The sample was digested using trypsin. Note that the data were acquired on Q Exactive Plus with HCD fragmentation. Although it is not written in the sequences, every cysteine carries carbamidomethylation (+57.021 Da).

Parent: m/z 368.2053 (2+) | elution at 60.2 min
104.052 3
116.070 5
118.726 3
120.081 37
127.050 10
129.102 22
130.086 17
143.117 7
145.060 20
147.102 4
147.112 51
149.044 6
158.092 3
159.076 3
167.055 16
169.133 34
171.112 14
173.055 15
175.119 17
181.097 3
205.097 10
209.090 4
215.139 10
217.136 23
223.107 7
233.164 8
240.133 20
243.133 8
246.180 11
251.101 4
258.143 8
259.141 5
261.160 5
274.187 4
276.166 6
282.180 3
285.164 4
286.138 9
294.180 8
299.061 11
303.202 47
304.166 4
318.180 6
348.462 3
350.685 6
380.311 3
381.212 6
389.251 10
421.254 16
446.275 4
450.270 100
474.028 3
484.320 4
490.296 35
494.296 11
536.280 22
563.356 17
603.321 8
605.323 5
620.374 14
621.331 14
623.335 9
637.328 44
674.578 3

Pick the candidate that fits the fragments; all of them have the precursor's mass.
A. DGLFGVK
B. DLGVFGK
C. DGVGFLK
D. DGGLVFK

The answer is A. The matched b and y ions number 9 for A, 4 for B, 5 for C and 6 for D.

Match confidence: confident, 99%
Fragment annotation: {"F immonium": 120.081, "y1-H2O": 129.102, "y1-NH3": 130.086, "int. GL-CO": 143.117, "a2": 145.060, "y1": 147.112, "int. GL": 171.112, "b2": 173.055, "int. FG": 205.097, "int. LF-CO": 233.164, "y2": 246.180, "a3": 258.143, "int. LF": 261.160, "y5++": 282.180, "b3": 286.138, "y3": 303.202, "int. FGV": 304.166, "int. GLF": 318.180, "y4": 450.270, "y5": 563.356, "y6": 620.374}